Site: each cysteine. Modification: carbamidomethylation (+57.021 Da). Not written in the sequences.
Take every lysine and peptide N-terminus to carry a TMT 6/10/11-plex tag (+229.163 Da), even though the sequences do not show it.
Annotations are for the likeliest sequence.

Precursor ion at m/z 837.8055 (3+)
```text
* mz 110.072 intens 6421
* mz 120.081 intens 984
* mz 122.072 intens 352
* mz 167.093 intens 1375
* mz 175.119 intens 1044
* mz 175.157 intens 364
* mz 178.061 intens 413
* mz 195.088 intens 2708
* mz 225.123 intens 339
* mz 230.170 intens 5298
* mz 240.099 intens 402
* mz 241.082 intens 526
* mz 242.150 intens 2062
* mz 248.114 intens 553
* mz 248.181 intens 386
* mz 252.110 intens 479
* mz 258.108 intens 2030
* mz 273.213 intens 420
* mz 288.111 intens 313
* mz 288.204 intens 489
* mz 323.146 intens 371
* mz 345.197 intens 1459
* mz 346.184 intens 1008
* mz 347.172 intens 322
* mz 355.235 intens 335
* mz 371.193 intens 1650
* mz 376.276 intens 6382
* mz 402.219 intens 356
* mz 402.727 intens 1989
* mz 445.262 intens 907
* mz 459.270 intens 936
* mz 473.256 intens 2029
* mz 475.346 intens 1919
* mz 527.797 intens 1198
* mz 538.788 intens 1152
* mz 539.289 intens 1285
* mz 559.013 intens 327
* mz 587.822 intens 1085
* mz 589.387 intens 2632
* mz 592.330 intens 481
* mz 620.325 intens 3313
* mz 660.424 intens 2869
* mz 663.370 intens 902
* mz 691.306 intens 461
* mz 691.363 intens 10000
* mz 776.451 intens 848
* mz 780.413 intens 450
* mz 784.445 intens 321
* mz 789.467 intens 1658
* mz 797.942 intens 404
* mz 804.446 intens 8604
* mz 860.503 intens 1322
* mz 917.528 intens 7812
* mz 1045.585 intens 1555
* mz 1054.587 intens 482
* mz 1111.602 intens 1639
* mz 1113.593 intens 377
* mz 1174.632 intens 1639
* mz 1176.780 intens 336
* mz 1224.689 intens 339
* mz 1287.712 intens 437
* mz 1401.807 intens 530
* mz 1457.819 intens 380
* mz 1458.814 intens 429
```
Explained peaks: 110.07 (H immonium); 120.08 (F immonium); 167.09 (internal-GH-CO); 195.09 (internal-GH); 230.17 (cleaved tag); 240.10 (internal-QE-H2O); 242.15 (internal-LQ); 252.11 (internal-GHG); 258.11 (internal-QE); 323.15 (internal-GHGA); 345.20 (b1); 347.17 (internal-GAFA); 355.24 (internal-ILQ); 371.19 (internal-LQE); 376.28 (y1); 402.22 (b2); 445.26 (a3); 459.27 (y7 2+); 473.26 (b3); 475.35 (y2); 527.80 (y8 2+); 589.39 (y3); 592.33 (a4); 620.33 (b4); 660.42 (y4); 663.37 (a5); 691.36 (b5); 776.45 (a6); 789.47 (y5); 797.94 (b13 2+); 804.45 (b6); 860.50 (y6); 917.53 (b7); 1045.59 (b8); 1054.59 (y8); 1111.60 (y9); 1174.63 (b9); 1224.69 (y10); 1287.71 (b10); 1457.82 (b12); 1458.81 (b12 iso1)
Peptide call: DGAFAILQELLGHGAEANVK [0.99]
Modified residues: only the fixed ones
Cleavages seen: 19 of 19
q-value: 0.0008
Source protein: Ankyrin repeat and SOCS box protein 12 (Asb12, Q9D738)
Location: 140-159
Observed mass: 2510.395 Da

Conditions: Organism: Mus musculus. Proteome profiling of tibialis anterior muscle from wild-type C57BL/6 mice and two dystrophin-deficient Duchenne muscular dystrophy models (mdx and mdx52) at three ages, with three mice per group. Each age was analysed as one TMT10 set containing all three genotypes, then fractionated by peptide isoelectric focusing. Proteolytic enzyme: trypsin. The instrument was Q Exactive, and the fragmentation method was HCD.